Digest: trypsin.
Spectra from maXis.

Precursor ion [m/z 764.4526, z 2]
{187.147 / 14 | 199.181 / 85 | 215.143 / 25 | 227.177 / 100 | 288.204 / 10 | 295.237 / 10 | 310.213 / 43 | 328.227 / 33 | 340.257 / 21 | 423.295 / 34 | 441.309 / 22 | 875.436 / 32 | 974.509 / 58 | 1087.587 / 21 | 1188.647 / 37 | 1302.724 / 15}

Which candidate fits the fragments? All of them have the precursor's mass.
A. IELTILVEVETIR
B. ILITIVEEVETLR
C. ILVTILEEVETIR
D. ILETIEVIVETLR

Candidate B. Ion types: b and y; matched: 1 for A, 8 for B, 3 for C and 2 for D.

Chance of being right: 99%
Ions assigned: y2 (288.204) | y7 (875.436) | y8 (974.509) | y9 (1087.587) | y10 (1188.647) | b2 (227.177) | b3 (340.257) | b4 (441.309) | b4-18 (423.295) | a2 (199.181)